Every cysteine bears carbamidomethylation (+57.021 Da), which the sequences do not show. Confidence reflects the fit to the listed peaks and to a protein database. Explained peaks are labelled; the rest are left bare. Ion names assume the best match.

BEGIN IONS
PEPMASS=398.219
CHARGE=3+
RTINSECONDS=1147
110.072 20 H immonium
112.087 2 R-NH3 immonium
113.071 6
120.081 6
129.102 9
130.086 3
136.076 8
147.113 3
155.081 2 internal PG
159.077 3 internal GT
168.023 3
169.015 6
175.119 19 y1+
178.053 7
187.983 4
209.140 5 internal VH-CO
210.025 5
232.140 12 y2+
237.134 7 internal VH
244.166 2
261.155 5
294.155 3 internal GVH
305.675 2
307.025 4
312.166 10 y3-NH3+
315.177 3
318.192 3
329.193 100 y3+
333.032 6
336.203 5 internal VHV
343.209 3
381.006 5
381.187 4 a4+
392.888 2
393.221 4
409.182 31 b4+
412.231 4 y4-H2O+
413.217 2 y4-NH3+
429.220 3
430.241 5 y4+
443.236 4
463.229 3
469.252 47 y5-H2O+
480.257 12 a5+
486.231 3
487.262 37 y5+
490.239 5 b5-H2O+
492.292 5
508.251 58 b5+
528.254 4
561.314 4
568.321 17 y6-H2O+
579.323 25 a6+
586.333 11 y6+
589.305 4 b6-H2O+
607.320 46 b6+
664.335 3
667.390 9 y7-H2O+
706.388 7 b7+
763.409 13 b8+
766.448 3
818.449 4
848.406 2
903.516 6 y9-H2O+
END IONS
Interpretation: DGVHVVVGTPGR [0.99]
Modifications: none; Molecular formula: C51H85N17O16; Source protein: RNA helicase (ACA1_054340, L8H7J0); Protein positions: 156-167; Neutral mass: 1191.635 Da

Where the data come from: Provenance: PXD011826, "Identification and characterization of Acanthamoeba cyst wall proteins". Material from Acanthamoeba castellanii str. Neff was analysed. Experimental condition: strain: Neff; material: purified mature cyst walls. Protein cleavage by trypsin.